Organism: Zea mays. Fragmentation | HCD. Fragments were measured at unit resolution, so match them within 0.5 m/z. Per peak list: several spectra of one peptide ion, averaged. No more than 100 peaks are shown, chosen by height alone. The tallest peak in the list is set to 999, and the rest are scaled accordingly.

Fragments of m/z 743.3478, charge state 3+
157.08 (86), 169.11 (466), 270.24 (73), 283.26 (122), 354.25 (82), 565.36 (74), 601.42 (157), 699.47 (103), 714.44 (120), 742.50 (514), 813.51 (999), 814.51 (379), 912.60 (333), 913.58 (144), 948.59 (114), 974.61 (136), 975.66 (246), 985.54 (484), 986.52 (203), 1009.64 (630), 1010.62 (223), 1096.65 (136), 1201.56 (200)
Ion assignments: y9 (912.60), y10 +P (1009.64), y11 +S (1096.65), b9 (985.54), b5-18 (565.36), b11-18 (1201.56), b11-18^2 (601.42), a2 (169.11), b13-18^2 or y14-18^2 (699.47), y8 or b7 (813.51), y9 M+1 (913.58), b9 M+1 (986.52), y10 M+1 (1010.62)
Top candidate: VPSLWDDGDM(ox)SPVASSNGHIK (prob. 75%) / VPSLW(ox)DDGDMSPVASSNGHIK (prob. 15%)
The doubt is over which residue is modified.